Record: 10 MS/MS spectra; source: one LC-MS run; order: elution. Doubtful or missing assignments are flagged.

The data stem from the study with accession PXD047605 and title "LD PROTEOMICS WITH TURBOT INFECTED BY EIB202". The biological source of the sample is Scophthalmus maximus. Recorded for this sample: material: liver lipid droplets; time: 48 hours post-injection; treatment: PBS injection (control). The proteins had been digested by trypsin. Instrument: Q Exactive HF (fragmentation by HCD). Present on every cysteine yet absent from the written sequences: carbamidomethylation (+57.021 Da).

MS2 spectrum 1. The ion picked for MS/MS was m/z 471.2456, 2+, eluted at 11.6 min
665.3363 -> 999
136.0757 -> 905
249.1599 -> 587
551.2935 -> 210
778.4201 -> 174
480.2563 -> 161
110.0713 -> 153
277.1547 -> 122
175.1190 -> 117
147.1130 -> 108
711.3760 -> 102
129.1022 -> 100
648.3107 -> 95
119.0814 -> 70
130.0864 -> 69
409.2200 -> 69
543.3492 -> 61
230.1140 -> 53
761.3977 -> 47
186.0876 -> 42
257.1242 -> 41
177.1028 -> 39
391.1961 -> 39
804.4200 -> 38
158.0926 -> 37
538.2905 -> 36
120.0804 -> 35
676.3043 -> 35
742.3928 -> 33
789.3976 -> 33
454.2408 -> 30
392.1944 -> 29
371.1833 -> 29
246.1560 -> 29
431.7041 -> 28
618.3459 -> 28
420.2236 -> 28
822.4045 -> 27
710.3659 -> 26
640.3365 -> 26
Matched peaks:
175.1190 → y1+
246.1560 → y2+
409.2200 → y3+
480.2563 → y4+
551.2935 → y5+
665.3363 → y6+
778.4201 → y7+
277.1547 → b2+
391.1961 → b3+
158.0926 → y1-NH3+
392.1944 → y3-NH3+
648.3107 → y6-NH3+
761.3977 → y7-NH3+
249.1599 → a2+
186.0876 → internal NA
257.1242 → internal NAA
136.0757 → imm. Y
Putative peptide: YLNAAYAR
Est. probability: 0.99
Elemental formula: C43H64N12O12
Matched intensity: 76%
Measured neutral mass: 940.477 Da

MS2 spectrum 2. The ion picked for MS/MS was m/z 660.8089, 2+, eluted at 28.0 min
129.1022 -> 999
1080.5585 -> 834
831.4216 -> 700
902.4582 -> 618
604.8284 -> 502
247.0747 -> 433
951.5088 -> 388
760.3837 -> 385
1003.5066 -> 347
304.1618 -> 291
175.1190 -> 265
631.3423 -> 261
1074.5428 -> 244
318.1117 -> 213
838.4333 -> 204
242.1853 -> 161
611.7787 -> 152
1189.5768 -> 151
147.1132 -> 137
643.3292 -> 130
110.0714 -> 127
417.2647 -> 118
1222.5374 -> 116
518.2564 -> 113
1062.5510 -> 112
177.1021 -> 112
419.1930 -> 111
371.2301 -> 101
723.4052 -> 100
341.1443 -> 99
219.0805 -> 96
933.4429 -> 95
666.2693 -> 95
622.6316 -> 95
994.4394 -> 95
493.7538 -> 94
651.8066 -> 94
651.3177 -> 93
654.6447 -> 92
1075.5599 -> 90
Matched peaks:
175.1190 → y1+
304.1618 → y2+
419.1930 → y3+
518.2564 → y4+
631.3423 → y5+
760.3837 → y6+
831.4216 → y7+
902.4582 → y8+
1003.5066 → y9+
1074.5428 → y10+
1189.5768 → y11+
247.0747 → b2+
318.1117 → b3+
219.0805 → a2+
651.8066 → parent-H2O++
Putative peptide: MDATAAELVDER
Est. probability: 0.99
Elemental formula: C53H89N15O22S
Matched intensity: 46%
Measured neutral mass: 1319.603 Da
Likely interfering peptide: IKEIDFNTTIK (2+), giving y1+ 147.1132, b2+ 242.1853, b3+ 371.2301, y6+ 723.4052, y7+ 838.4333, y8+ 951.5088, b9+ 1062.5510, y9+ 1080.5585

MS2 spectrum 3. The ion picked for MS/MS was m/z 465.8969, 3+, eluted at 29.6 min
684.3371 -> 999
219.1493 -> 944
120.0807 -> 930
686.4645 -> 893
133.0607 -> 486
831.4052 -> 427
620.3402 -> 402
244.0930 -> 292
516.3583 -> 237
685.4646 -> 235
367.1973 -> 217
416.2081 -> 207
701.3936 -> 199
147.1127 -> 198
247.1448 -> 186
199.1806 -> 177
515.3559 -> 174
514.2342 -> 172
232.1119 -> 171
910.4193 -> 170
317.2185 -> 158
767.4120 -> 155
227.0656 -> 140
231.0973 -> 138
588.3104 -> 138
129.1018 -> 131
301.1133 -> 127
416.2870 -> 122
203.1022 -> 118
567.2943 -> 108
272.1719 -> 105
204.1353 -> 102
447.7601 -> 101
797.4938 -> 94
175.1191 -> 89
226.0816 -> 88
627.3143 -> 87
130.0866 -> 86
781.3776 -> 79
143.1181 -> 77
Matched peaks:
175.1191 → y1+
272.1719 → y2+
781.3776 → y6+
910.4193 → y7+
199.1806 → a2+
Putative peptide: LLCVEGEWHPR
Est. probability: 0.90
Elemental formula: C62H94N18O17S
Matched intensity: 6%
Measured neutral mass: 1394.669 Da
Likely interfering peptide: DQGIVVGIK (2+), giving y1+ 147.1127, b2+ 244.0930, b3+ 301.1133, y3+ 317.2185, y4+ 416.2870, y5+ 515.3559, y7+ 685.4646

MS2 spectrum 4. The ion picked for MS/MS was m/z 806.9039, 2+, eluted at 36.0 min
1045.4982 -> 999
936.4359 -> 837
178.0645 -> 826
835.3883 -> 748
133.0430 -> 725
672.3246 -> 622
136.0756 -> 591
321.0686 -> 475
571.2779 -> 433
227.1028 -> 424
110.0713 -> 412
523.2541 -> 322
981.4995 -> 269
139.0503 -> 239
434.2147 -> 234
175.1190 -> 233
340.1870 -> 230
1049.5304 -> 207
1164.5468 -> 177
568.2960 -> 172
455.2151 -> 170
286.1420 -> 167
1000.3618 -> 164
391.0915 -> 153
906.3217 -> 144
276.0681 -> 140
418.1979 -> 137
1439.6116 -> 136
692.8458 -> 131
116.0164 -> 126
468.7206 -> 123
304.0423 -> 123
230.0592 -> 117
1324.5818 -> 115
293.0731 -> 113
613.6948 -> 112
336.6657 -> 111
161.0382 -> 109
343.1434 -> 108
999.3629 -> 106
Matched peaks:
175.1190 → y1+
1045.4982 → y9+
523.2541 → y9++
692.8458 → y12++
455.2151 → b4+
568.2960 → b5+
981.4995 → y9-CH4SO+
571.2779 → y10-NH3++
340.1870 → internal PEI
Putative peptide: LDPEIPGEM[Oxidation]EPTIR
Est. probability: 0.90
Elemental formula: C69H113N17O25S
Matched intensity: 25%
Measured neutral mass: 1611.793 Da

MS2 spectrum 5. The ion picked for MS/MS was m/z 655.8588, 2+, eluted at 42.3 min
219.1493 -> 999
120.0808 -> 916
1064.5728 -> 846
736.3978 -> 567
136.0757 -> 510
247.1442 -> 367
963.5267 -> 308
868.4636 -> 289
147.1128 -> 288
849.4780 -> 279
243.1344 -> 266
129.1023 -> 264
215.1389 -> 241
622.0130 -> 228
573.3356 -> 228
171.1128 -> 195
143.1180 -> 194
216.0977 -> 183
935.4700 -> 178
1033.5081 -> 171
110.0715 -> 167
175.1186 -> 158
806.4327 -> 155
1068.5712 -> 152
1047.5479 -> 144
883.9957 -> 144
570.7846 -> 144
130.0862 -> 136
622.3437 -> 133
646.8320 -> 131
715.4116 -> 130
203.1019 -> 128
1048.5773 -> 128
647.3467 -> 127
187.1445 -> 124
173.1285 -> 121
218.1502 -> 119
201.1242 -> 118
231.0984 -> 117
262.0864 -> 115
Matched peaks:
147.1128 → y1+
218.1502 → y2+
573.3356 → y5+
736.3978 → y6+
849.4780 → y7+
963.5267 → y8+
1064.5728 → y9+
247.1442 → b2+
129.1023 → y1-H2O+
130.0862 → y1-NH3+
201.1242 → y2-NH3+
1047.5479 → y9-NH3+
219.1493 → a2+
647.3467 → parent-NH3++
216.0977 → internal TN
120.0808 → imm. F
136.0757 → imm. Y
Putative peptide: FVTNLYNQLAK
Est. probability: 0.99
Elemental formula: C61H95N15O17
Matched intensity: 63%
Measured neutral mass: 1309.703 Da

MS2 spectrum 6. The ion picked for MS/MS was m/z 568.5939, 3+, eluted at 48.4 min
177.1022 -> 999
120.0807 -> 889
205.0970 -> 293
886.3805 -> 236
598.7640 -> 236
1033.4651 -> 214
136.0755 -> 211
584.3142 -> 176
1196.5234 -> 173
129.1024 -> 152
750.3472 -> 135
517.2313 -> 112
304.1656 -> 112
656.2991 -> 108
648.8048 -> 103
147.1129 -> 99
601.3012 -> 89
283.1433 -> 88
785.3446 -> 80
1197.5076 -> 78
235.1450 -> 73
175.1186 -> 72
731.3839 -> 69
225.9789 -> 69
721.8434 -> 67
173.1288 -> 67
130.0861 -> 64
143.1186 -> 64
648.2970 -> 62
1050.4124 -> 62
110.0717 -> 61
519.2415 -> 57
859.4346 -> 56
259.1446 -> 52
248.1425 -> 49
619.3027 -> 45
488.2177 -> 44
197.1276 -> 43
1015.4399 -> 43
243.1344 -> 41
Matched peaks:
147.1129 → y1+
519.2415 → y5+
656.2991 → y6+
785.3446 → y7+
886.3805 → y8+
1033.4651 → y9+
517.2313 → y9++
1196.5234 → y10+
598.7640 → y10++
648.2970 → y11++
721.8434 → y12++
750.3472 → y13++
205.0970 → b2+
129.1024 → y1-H2O+
130.0861 → y1-NH3+
1015.4399 → y9-H2O+
177.1022 → a2+
304.1656 → internal GFV
110.0717 → imm. H
120.0807 → imm. F
136.0755 → imm. Y
Putative peptide: GFGFVYFTEHDAADK
Est. probability: 0.99
Elemental formula: C80H106N18O24
Matched intensity: 77%
Measured neutral mass: 1702.760 Da

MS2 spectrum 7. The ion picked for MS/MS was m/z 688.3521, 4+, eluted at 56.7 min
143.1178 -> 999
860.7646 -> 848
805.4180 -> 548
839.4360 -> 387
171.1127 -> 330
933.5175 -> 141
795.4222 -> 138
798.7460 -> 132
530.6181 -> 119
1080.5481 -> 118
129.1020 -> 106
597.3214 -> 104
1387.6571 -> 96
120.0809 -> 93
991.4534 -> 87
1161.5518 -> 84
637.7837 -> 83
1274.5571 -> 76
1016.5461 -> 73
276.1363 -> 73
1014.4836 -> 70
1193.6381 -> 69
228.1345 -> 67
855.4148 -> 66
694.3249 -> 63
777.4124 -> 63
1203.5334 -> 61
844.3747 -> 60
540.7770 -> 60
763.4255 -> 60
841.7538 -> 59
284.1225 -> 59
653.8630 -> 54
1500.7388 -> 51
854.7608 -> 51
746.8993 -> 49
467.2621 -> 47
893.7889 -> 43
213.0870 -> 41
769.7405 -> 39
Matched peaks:
805.4180 → y7+
933.5175 → y8+
467.2621 → y8++
1080.5481 → y9+
540.7770 → y9++
1193.6381 → y10+
597.3214 → y10++
653.8630 → y11++
746.8993 → y13++
795.4222 → y14++
530.6181 → y14+++
769.7405 → y20+++
798.7460 → y21+++
841.7538 → y22+++
860.7646 → y23+++
893.7889 → y24+++
171.1127 → b2+
228.1345 → b3+
1014.4836 → b10+
1161.5518 → b11+
763.4255 → y14-CH4SO++
143.1178 → a2+
213.0870 → internal PD
276.1363 → internal M[Oxidation]K
284.1225 → internal PDA
120.0809 → imm. F
Putative peptide: AVGESAVRDEFPDAIIM[Oxidation]KPSEIFGR
Est. probability: 0.99
Elemental formula: C121H192N32O39S
Matched intensity: 77%
Measured neutral mass: 2749.379 Da

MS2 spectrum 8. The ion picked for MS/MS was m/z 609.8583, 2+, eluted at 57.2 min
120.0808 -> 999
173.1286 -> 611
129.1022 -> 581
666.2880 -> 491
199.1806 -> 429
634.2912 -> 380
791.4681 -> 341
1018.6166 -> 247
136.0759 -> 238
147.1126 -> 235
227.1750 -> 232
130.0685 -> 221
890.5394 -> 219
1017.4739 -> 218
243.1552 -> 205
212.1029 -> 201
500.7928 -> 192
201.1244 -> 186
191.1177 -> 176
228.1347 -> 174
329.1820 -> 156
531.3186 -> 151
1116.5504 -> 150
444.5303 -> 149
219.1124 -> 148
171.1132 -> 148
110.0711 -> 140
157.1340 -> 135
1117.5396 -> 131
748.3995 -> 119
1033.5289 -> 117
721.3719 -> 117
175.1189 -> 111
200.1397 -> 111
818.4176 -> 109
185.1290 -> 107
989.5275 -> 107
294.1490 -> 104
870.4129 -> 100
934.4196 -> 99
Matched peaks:
147.1126 → y1+
531.3186 → y5+
791.4681 → y7+
890.5394 → y8+
201.1244 → b2+
329.1820 → b3+
129.1022 → y1-H2O+
500.7928 → y9-H2O++
173.1286 → a2+
120.0808 → imm. F
Putative peptide: TVQVFLDAVVK
Est. probability: 0.99
Elemental formula: C57H95N13O16
Matched intensity: 40%
Measured neutral mass: 1217.702 Da

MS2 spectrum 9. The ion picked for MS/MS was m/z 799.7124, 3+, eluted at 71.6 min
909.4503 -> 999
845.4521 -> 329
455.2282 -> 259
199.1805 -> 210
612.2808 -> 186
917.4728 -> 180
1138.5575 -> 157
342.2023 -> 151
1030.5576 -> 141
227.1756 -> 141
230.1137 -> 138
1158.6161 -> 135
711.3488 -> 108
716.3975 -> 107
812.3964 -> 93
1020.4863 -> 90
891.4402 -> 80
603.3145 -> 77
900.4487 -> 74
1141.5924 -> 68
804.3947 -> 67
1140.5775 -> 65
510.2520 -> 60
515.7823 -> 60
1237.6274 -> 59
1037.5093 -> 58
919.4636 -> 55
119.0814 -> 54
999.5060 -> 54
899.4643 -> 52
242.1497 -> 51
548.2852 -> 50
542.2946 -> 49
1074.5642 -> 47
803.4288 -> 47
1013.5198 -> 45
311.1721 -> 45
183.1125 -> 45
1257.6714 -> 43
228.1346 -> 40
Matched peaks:
900.4487 → y7+
999.5060 → y8+
548.2852 → y9-NH3++
Putative peptide: ECTGLVDSLM[Oxidation]YIVQSQIHCK
Est. probability: 0.60
Alternatives: anything else - 0.40
Measured neutral mass: 2396.115 Da
Likely interfering peptide: LLDFGGLSNLQVTQPTVGM[Oxidation]NFK (3+), giving b2+ 227.1756, b3+ 342.2023, b6+ 603.3145, y5+ 612.2808, y6+ 711.3488, b7+ 716.3975, b8+ 803.4288, y7+ 812.3964, y8+ 909.4503, b9+ 917.4728, b10+ 1030.5576, y9+ 1037.5093, y10+ 1138.5575, b11+ 1158.6161, y11+ 1237.6274

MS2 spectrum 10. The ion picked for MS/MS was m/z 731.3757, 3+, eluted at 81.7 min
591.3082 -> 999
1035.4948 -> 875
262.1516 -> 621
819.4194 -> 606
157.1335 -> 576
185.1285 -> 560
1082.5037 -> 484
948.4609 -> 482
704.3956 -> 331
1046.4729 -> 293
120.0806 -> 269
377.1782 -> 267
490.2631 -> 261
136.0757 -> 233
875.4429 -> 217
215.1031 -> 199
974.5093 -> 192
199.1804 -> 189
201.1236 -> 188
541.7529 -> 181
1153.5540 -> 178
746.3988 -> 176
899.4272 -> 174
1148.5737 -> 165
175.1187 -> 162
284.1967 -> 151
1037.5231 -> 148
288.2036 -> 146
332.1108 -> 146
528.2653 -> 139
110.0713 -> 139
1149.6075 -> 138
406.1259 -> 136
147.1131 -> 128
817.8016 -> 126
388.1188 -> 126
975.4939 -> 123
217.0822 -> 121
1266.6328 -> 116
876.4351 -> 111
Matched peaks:
175.1187 → y1+
1082.5037 → y8+
541.7529 → y8++
1153.5540 → y9+
1266.6328 → y10+
875.4429 → y14++
215.1031 → b2+
110.0713 → imm. H
120.0806 → imm. F
136.0757 → imm. Y
Putative peptide: VDVELEQILAPFTDFHYR
Est. probability: 0.90
Elemental formula: C102H150N24O30
Matched intensity: 20%
Measured neutral mass: 2191.105 Da
Likely interfering peptide: ALVDELEEM[Oxidation]ISEDITLDSR (3+), giving b2+ 185.1285, y2+ 262.1516, b3+ 284.1967, y3+ 377.1782, y4+ 490.2631, b5+ 528.2653, y5+ 591.3082, y6+ 704.3956, y7+ 819.4194, y8+ 948.4609, y9+ 1035.4948, b9+ 1046.4729, y10+ 1148.5737